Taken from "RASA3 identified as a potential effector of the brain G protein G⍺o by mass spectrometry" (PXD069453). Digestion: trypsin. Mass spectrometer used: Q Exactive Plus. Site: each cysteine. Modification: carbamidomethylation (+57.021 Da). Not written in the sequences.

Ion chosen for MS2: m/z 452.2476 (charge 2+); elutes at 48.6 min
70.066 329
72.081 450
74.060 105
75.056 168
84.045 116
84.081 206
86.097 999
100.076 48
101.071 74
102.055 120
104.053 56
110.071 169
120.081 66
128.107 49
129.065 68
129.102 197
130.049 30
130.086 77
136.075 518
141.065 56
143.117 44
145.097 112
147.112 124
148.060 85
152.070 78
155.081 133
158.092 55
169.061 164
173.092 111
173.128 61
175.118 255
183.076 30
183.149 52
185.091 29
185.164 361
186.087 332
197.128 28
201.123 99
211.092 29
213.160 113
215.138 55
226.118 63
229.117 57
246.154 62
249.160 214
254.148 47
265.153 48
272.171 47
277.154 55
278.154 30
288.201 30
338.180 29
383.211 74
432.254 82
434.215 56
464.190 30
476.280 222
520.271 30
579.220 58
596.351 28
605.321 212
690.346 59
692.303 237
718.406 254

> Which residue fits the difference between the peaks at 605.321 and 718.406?
Observed 113.085, residue mass 113.084, matched to leucine or isoleucine (L/I).

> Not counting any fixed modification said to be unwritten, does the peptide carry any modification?
No.

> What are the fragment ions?
y1 +R	175.12
y2 +L	288.20
y4 +ST	476.28
y5 +E	605.32
y6 +L	718.41
b2 +GQ	186.09
b2-NH3	169.06
a2	158.09
imm. T	74.06
imm. E-H2O	84.05
imm. L/I	86.10
imm. Q	101.07
imm. E	102.06

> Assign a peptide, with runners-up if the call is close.
GQLESTLR
Estimated confidence: firm

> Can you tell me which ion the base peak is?
At m/z 86.097: imm. L/I, corresponding to the immonium ion of leucine or isoleucine.

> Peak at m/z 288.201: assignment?
Peak at m/z 288.201, assigned y2: the last 2 residues (LR), charge 1+.

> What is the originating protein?
Rab GTPase-binding effector protein 1 (Rabep1, O35551), residues 756 to 763.